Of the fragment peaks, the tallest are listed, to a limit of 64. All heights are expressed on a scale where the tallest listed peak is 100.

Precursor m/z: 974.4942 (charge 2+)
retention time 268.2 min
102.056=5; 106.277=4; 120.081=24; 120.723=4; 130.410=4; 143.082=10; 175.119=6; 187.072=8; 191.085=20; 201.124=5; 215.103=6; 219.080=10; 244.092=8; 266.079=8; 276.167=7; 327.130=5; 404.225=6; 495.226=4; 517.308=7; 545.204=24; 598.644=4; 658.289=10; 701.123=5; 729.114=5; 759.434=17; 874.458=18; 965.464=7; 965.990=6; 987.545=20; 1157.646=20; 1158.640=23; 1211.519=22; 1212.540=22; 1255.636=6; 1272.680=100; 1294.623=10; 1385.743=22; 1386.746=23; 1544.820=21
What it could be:
1. SMGEGTIN(+0.98)GLLDELLQTR | 99%
Mods: deamidation on N8
Share of listed intensity explained: 70%
Precursor neutral mass: 1946.974 Da
Order taken from the database: S1-M2, G3-T6, G9-L10, E13-L14
Peaks accounted for:
m/z 102.056: immonium E
m/z 175.119: y1
m/z 187.072: internal-GE
m/z 191.085: a2
m/z 219.080: b2
m/z 244.092: internal-GEG
m/z 276.167: y2
m/z 404.225: y3
m/z 517.308: y4
m/z 545.204: b6-H2O
m/z 658.289: b7-H2O
m/z 759.434: y6
m/z 874.458: y7
m/z 965.464: parent-H2O 2+
m/z 965.990: parent-NH3 2+
m/z 987.545: y8
m/z 1157.646: y10
m/z 1158.640: y10 M+1
m/z 1255.636: y11-NH3
m/z 1272.680: y11
m/z 1385.743: y12
m/z 1386.746: y12 M+1

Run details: Biological source: Homo sapiens. Sample conditions: fraction: 10. The peptide ions were fragmented by HCD.